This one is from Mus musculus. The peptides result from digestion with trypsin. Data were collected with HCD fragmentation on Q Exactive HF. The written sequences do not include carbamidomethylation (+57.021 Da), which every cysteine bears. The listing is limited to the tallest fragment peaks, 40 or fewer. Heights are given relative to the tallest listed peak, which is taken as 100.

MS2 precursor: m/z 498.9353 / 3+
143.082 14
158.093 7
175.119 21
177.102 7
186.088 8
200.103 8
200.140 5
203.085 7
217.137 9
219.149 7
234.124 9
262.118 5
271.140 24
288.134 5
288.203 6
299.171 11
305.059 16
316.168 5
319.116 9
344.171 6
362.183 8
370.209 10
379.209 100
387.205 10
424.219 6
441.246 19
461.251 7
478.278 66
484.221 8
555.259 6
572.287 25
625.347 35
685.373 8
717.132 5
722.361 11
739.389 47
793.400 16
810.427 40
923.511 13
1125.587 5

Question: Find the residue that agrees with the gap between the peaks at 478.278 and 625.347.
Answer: The spacing of 147.069 matches phenylalanine (F), whose residue mass is 147.068.

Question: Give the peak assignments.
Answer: b2 (143.082) | y1-NH3 (158.093) | y1 (175.119) | AN internal (186.088) | AQ internal (200.103) | AM internal (203.085) | NF-CO internal (234.124) | NF internal (262.118) | b3 (271.140) | AQV internal (299.171) | AMI internal (316.168) | y3-NH3 (362.183) | b4 (370.209) | y3 (379.209) | AMIA internal (387.205) | b5-NH3 (424.219) | b5 (441.246) | y4-NH3 (461.251) | y4 (478.278) | b6-NH3 (555.259) | b6 (572.287) | y5 (625.347) | b7 (685.373) | y6-NH3 (722.361) | y6 (739.389) | y7-NH3 (793.400) | y7 (810.427) | y8 (923.511) | y10 (1125.587)

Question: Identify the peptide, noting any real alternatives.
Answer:
1) AAQVAMIANFVGFR (prob. 99%)

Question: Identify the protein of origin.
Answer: Angiotensinogen (Agt, P11859), residues 94 to 107.

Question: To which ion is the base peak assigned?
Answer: Peak m/z 379.209 -> y3: the last 3 residues (GFR), charge 1+.